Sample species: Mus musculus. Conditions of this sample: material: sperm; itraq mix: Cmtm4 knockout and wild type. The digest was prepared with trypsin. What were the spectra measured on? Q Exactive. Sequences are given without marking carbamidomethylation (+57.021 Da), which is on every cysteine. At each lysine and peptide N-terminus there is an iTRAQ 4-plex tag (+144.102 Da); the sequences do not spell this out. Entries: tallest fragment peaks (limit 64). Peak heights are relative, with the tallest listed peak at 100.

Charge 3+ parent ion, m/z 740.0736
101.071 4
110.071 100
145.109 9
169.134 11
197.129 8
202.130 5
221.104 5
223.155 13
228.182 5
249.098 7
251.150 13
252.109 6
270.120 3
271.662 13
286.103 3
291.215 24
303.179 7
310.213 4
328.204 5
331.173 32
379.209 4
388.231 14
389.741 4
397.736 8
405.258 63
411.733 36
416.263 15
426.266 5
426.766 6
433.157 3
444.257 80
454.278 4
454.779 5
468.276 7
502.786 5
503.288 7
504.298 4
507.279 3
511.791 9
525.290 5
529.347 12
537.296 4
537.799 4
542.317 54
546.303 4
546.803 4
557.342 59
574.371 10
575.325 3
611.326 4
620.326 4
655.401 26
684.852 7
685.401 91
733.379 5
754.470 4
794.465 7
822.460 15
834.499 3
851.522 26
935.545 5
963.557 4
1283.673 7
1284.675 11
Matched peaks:
y(1): 291.215
y(2): 405.258
y(3): 542.317
y(3)^2: 271.662
y(4): 655.401
y(4)^2: 328.204
y(5): 754.470
y(6): 851.522
y(6)^2: 426.266
y(10): 1283.673
b(1): 202.130
b(2): 331.173
b(3): 444.257
b(4): 557.342
b(5): 685.401
b(6): 822.460
b(6)^2: 411.733
b(7): 935.545
b(7)^2: 468.276
b(8)^2: 511.791
y(2)-NH3: 388.231
y(3)-NH3: 525.290
y(6)-NH3: 834.499
b(8)-H2O^2: 502.786
b(9)-H2O^2: 546.303
a(2): 303.179
a(3): 416.263
a(4): 529.347
a(6): 794.465
internal PV-CO: 169.134
internal PV: 197.129
internal HI-CO: 223.155
internal HI: 251.150
internal HN: 252.109
internal PVL: 310.213
internal IQH: 379.209
internal SSEE: 433.157
imm. Q: 101.071
imm. H: 110.071
tag ion: 145.109
b(9)-H2O^2+i: 546.803
y(10)+i: 1284.675
Best hit: GELIQHISSEEPVLHNK
Estimated probability: 99%
Runners-up: none close
Molecular formula: C92[13C]6H160N26[15N]2O30 | Calculated monoisotopic mass: 2217.1997 Da | Precursor error: -0.3 ppm | Explained intensity: 88% | From protein: L-lactate dehydrogenase (Ldhal6b, Q8BVP2) | Organism: Mus musculus | Order not fixed by the main ion series: S9-E11